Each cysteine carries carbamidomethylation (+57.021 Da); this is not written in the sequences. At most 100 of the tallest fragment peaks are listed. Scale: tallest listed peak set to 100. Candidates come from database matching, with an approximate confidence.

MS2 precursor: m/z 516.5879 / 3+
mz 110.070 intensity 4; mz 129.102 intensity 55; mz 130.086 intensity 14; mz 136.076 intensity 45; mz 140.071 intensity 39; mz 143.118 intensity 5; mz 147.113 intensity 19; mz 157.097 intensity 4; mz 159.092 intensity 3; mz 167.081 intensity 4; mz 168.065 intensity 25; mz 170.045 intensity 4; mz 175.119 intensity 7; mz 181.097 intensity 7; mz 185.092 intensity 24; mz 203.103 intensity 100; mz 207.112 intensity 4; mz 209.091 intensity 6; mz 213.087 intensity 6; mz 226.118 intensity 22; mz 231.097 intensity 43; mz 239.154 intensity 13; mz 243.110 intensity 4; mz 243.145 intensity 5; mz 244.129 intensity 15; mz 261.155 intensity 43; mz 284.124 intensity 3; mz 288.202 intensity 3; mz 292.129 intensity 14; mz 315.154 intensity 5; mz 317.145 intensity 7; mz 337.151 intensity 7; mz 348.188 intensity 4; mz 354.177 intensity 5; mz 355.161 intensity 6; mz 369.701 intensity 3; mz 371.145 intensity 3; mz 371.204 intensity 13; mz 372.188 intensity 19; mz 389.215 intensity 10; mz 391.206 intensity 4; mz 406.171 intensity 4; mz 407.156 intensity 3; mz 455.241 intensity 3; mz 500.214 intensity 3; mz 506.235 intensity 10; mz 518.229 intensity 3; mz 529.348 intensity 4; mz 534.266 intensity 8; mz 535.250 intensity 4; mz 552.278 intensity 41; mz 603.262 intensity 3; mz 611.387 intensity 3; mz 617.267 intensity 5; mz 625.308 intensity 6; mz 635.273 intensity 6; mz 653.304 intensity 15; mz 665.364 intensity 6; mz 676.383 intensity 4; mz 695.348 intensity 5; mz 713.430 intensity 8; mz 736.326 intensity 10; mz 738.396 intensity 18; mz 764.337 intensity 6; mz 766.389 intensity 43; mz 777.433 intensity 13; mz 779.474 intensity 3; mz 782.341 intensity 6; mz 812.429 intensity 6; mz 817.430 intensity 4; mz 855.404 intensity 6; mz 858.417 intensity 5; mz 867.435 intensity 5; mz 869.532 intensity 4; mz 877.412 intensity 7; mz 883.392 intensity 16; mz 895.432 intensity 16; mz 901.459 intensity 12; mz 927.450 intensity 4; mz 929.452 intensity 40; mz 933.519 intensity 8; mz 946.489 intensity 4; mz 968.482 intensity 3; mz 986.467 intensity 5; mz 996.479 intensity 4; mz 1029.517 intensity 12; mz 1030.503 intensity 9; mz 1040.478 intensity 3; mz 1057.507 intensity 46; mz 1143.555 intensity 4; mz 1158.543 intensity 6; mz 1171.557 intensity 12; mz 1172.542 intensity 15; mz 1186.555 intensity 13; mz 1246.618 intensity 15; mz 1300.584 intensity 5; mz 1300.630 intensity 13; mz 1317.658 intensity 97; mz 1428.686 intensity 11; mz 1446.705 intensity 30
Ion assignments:
147.113: y1+ +K
261.155: y2+ +N
389.215: y3+ +Q
552.278: y4+ +Y
665.364: y5+ +I
812.429: y6+ +F
927.450: y7+ +D
1246.618: y9+ +YR
1317.658: y10+ +A
1446.705: y11+ +E
231.097: b2+ +TE
736.326: b6+
883.392: b7+ +F
996.479: b8+ +I
129.102: y1-H2O+
130.086: y1-NH3+
243.145: y2-H2O+
244.129: y2-NH3+
371.204: y3-H2O+
372.188: y3-NH3+
534.266: y4-H2O+
535.250: y4-NH3+
1300.630: y10-NH3+
1428.686: y11-H2O+
213.087: b2-H2O+
284.124: b3-H2O+
203.103: a2+
855.404: a7+
968.482: a8+
243.110: int QN
292.129: int YQ
391.206: int AYR
406.171: int YQN
506.235: int AYRD
136.076: Y immonium
Sequences that fit:
1. TEAYRDFIYQNK: 0.99
Mods: none
Formula: C70H102N18O22
Taxon: Sordaria macrospora
Neutral mass: 1546.742 Da
Residues the ladder does not order: Y4-R5

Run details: The sample was prepared from Sordaria macrospora. Sample details: strain: R19027 (wild type); genotype: wild type; genome: PRJNA391581; material: mycelium; time: 7 days; medium: BMM liquid medium; method: trypsin digestion, pH 8. Cleaved with trypsin.